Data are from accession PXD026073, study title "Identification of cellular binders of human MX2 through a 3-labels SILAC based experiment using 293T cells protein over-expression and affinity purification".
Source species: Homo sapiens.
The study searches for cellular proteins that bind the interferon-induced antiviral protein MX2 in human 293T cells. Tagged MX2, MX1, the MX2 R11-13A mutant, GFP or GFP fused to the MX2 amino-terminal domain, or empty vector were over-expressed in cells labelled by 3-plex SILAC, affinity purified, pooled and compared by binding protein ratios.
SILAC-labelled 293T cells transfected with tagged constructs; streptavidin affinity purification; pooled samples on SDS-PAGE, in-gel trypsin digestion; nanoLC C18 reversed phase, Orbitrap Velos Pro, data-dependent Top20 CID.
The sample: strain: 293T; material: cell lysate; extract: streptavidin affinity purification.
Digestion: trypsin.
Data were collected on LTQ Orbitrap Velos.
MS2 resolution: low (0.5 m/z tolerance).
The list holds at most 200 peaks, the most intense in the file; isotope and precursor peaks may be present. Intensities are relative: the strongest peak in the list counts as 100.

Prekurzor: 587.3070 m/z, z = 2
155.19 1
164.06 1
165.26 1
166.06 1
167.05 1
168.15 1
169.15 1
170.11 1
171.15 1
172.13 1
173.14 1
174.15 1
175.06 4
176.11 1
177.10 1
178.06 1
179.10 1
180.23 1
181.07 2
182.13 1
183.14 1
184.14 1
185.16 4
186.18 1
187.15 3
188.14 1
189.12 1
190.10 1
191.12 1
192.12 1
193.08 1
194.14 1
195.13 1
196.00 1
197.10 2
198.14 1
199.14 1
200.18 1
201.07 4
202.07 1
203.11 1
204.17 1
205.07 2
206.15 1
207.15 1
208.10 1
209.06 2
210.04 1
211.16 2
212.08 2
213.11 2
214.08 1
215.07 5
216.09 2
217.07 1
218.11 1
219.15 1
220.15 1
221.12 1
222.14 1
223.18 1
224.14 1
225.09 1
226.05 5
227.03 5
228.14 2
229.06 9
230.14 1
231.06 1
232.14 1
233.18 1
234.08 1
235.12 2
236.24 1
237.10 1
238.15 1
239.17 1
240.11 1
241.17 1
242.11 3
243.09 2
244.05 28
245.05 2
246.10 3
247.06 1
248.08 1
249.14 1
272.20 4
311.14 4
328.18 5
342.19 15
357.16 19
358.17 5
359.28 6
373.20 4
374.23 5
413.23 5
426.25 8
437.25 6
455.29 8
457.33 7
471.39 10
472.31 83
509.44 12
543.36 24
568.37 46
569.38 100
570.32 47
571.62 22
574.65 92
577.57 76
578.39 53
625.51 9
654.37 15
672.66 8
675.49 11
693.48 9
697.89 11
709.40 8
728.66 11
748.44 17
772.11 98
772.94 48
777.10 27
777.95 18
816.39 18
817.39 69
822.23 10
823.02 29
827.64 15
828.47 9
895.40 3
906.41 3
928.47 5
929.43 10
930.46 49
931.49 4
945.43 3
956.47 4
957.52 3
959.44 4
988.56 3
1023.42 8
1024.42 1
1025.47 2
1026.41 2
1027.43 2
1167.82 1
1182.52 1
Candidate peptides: {"DQIYDIFQK[Label:2H(4)]": "good"}
Modified residues: a SILAC label on K9 | Calculated monoisotopic mass: 1172.6015 Da | Mass error: -1.8 ppm | Bonds covered: 6 of 8 | Precursor neutral mass: 1172.599 Da
Annotation:
226.05: b2-H2O
227.03: b2-NH3
244.05: b2
357.16: b3
358.17: b3 isotope
426.25: y3
654.37: y5
748.44: b6
817.39: y6
895.40: b7
930.46: y7
931.49: y7 isotope
1023.42: b8
1024.42: b8 isotope